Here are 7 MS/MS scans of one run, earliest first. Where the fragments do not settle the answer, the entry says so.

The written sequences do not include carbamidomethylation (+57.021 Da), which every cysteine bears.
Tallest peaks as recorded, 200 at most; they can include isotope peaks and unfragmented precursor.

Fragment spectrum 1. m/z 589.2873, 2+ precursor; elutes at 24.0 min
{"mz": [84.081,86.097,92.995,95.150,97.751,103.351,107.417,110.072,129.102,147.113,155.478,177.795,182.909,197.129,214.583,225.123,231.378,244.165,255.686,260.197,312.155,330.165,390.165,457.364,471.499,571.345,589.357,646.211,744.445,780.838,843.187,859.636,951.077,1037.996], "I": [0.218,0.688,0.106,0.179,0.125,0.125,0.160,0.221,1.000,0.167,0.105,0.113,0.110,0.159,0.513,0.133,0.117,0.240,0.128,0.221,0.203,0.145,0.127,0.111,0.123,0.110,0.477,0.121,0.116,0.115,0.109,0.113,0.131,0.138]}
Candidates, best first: unidentified
Observed mass: 1176.560 Da

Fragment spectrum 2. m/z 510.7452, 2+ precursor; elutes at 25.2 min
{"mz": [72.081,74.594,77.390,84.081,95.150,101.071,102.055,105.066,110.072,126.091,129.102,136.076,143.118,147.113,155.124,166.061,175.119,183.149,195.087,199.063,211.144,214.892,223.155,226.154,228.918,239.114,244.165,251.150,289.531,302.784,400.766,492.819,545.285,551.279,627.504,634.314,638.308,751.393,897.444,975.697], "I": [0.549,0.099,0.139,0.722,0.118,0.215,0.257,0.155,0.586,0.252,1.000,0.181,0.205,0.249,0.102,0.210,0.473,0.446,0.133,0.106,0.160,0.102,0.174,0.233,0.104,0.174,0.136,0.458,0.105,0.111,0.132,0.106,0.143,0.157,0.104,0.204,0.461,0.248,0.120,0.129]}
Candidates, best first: none found
Observed mass: 1019.476 Da

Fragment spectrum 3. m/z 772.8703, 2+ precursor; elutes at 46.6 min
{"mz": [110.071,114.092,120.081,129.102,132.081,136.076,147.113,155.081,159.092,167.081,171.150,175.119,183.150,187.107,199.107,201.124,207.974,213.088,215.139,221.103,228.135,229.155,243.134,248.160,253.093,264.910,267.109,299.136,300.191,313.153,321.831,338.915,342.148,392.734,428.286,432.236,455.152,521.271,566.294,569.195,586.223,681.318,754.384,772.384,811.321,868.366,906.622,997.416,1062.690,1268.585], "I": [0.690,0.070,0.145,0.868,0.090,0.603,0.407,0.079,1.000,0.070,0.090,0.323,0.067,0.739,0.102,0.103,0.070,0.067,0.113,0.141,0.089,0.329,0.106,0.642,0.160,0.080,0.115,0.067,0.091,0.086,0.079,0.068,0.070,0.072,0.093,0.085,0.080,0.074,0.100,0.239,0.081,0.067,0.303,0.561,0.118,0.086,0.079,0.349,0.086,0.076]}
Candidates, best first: unknown
Observed mass: 1543.726 Da

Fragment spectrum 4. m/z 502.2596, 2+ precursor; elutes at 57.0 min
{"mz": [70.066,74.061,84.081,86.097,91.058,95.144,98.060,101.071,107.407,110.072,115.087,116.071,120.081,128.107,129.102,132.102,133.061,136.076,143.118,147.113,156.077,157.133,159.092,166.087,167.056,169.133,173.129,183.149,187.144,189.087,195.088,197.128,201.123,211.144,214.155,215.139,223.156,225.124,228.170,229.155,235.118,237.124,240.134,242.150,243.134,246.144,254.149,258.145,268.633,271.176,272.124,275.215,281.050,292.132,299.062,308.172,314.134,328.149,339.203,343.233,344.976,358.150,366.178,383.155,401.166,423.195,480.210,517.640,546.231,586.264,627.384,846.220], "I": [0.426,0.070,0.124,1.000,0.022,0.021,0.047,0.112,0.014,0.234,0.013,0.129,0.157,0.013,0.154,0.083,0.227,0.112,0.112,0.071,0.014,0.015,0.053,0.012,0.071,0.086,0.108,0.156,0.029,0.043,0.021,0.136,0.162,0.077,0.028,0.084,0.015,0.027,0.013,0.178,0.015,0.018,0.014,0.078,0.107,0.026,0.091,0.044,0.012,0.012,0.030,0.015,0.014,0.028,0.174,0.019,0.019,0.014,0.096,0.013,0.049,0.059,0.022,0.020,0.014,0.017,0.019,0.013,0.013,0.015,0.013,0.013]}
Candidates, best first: no peptide assigned
Observed mass: 1002.505 Da

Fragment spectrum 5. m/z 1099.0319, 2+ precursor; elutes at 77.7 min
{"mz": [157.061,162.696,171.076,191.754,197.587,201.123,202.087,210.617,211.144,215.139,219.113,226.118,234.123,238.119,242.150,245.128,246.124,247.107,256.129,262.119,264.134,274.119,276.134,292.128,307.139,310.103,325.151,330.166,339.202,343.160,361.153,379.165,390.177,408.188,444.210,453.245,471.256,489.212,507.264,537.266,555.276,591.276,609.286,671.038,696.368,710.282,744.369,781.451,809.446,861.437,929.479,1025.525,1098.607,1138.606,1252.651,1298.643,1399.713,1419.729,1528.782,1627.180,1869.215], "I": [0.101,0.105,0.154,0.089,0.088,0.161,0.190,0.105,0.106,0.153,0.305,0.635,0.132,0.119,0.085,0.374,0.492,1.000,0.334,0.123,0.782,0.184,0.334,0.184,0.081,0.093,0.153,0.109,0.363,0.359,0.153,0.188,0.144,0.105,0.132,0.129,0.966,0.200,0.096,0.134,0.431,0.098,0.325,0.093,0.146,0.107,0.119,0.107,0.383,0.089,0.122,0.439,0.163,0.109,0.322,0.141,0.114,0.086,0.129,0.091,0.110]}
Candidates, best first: no confident match
Observed mass: 2196.049 Da

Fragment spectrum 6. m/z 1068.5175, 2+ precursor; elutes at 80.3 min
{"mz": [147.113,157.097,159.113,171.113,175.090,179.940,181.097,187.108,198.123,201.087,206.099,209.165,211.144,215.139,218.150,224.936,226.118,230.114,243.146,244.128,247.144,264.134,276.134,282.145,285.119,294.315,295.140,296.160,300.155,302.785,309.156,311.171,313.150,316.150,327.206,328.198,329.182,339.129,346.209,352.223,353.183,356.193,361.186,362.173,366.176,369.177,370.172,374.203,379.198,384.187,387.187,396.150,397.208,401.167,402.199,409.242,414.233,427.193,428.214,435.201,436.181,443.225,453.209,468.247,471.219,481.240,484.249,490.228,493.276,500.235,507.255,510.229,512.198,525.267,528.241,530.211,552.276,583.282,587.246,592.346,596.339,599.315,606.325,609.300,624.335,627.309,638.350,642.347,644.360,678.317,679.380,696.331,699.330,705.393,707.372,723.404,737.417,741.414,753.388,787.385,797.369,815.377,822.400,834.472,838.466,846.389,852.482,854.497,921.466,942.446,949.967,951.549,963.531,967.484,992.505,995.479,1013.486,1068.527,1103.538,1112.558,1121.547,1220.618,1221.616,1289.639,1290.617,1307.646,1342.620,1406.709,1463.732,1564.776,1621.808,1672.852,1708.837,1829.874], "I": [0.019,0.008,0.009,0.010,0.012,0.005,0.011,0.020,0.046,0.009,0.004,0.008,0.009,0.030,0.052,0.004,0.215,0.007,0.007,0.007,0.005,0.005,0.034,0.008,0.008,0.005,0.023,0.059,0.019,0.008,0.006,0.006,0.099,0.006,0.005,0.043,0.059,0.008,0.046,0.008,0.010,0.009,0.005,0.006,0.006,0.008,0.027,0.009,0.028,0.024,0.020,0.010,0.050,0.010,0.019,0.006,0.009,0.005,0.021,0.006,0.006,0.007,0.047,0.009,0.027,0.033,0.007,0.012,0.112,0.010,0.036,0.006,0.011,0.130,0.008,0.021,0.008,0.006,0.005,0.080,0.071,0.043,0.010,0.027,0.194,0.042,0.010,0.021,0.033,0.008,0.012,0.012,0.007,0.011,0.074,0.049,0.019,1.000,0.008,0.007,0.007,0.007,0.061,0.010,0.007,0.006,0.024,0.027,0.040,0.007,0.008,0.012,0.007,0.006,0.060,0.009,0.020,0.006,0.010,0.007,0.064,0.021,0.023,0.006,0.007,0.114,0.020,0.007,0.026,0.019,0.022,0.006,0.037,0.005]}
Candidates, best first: unidentified
Observed mass: 2135.020 Da

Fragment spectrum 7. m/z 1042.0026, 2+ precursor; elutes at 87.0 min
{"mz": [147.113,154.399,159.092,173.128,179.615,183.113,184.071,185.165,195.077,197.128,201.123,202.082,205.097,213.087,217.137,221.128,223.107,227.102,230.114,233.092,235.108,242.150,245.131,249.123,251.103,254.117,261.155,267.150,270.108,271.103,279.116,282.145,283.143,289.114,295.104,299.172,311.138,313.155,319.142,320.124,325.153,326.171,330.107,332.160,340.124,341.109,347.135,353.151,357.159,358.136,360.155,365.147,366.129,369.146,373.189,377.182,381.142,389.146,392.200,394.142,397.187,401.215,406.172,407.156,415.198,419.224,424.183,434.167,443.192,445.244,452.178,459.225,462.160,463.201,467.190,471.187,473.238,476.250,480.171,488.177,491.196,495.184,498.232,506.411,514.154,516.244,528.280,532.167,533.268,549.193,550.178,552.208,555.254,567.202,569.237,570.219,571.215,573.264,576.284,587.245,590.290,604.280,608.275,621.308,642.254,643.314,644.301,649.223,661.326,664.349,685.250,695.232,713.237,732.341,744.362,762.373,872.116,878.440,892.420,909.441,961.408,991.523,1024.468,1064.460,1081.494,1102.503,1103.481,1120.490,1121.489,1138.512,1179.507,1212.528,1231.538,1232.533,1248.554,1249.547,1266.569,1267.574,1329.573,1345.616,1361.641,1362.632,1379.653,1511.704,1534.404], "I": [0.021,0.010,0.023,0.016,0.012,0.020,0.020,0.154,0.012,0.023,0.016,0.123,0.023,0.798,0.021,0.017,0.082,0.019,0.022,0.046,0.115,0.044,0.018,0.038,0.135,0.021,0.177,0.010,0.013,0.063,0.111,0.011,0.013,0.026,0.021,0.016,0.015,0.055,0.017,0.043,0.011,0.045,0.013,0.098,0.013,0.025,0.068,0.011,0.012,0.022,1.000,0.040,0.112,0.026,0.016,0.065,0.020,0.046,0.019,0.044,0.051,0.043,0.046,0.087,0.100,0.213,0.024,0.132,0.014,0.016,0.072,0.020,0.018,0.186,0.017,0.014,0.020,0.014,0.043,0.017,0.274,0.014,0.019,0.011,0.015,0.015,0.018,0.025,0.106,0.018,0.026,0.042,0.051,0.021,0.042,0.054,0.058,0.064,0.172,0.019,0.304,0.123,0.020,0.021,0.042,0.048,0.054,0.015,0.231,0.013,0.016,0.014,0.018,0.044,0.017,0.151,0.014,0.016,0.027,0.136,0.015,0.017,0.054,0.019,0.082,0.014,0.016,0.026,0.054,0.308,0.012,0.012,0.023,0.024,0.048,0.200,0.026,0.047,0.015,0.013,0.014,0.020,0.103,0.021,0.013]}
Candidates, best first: unidentified
Observed mass: 2081.991 Da

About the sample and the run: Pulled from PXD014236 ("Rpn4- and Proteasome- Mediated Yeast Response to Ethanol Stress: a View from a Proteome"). Species of origin: Saccharomyces cerevisiae. Cells lysed by sonication in ProteaseMAX, reduced, alkylated, trypsin digested, desalted on Oasis HLB. Nano LC C18 (120 min gradient) on Q Exactive HF, DDA top 15. The sample: medium: YPD. Proteolytic enzyme: trypsin. For these measurements the instrument was Q Exactive HF.